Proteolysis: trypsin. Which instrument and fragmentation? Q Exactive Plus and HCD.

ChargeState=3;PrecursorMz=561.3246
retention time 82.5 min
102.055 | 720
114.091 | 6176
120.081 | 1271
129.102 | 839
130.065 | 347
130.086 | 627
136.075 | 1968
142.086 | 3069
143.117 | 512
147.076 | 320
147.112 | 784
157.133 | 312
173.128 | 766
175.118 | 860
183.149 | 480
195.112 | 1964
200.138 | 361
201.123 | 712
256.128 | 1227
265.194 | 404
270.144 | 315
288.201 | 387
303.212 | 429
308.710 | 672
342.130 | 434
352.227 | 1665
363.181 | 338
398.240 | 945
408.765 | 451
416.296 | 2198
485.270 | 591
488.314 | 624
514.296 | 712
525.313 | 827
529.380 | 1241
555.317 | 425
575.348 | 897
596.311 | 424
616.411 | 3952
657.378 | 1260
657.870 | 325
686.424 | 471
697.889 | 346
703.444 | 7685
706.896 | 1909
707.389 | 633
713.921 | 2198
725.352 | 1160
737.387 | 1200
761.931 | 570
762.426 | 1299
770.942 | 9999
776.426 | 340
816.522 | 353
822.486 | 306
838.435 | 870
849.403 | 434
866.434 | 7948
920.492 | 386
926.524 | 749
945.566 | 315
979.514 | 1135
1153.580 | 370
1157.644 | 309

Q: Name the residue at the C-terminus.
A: Lysine, K.

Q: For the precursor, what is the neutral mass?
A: 1680.952 Da. Working: subtract the proton mass 1.00728 from the m/z, then multiply by 3.

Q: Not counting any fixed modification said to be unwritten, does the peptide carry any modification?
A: Yes, the peptide is modified: acetylation on the N-terminus.

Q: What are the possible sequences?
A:
- [Acetyl]-VNIRPDEISSIIRK, secure, 99%

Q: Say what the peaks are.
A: immonium E 102.055; a1 114.091; y1-H2O 129.102; y1-NH3 130.086; b1 142.086; y1 147.112; int(IS-CO) 173.128; y3-NH3^2 200.138; int(IS) 201.123; b2 256.128; y4^2 265.194; y2 303.212; y5^2 308.710; int(PDE) 342.130; y6^2 352.227; y7^2 408.765; y3 416.296; y13^3 514.296; b4 525.313; y4 529.380; precursor-H2O^3 555.317; y5 616.411; y11^2 657.378; y6 703.444; y12^2 713.921; b6 737.387; y13-H2O^2 761.931; y13-NH3^2 762.426; y13^2 770.942; y7 816.522; a7 838.435; b7-NH3 849.403; b7 866.434; y8 945.566; b8 979.514; b10 1153.580; y10 1157.644